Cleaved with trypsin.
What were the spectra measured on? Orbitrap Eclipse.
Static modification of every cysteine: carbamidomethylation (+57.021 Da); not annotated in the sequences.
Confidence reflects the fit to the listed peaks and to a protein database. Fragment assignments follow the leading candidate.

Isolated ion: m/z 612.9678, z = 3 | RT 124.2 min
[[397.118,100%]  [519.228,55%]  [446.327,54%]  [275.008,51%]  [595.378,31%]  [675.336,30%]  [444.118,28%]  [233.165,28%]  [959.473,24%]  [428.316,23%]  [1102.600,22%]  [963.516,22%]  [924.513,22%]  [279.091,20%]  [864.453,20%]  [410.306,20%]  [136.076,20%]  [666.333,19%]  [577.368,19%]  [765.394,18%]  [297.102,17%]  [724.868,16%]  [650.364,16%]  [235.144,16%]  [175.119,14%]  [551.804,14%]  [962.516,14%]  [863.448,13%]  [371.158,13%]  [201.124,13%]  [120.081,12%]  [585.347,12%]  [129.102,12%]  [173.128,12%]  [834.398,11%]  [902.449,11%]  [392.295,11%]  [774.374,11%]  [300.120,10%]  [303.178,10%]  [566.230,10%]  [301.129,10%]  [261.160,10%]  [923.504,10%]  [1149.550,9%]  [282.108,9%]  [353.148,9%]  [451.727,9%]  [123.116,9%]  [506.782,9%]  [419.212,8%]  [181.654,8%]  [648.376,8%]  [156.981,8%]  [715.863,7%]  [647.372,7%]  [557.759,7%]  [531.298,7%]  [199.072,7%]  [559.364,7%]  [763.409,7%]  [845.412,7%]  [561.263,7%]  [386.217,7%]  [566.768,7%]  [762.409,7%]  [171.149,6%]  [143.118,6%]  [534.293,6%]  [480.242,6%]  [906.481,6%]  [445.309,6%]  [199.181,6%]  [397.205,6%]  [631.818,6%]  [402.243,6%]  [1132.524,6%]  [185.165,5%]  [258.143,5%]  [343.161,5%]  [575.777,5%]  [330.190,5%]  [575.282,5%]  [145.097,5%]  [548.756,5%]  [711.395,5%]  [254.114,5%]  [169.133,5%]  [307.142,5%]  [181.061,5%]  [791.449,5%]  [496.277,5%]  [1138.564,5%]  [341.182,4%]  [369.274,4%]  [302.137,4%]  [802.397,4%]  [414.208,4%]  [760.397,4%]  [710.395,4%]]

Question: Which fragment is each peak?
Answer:
mz,ion
175.119,y1
303.178,y3
402.243,y4
650.364,y6
765.394,y7
902.449,y8
451.727,y8²⁺
959.473,y9
480.242,y9²⁺
1149.550,y10
575.282,y10²⁺
631.818,y11²⁺
675.336,y12²⁺
724.868,y13²⁺
760.397,y14²⁺
1132.524,y10-NH3
566.768,y10-NH3²⁺
666.333,y12-H2O²⁺
715.863,y13-H2O²⁺
802.397,y15-NH3²⁺
845.412,y16-H2O²⁺
199.072,b2-H2O
300.120,b3-H2O
371.158,b4-H2O
258.143,internal AVS
120.081,imm(F)

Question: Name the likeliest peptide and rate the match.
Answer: ESTAVSLW(kyn)GHDFTVGAR [0.90]

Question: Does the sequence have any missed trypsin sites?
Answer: No missed sites.

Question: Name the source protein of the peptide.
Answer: Iron-dependent extradiol dioxygenase (hsaC, P9WNW7), residues 283 to 299.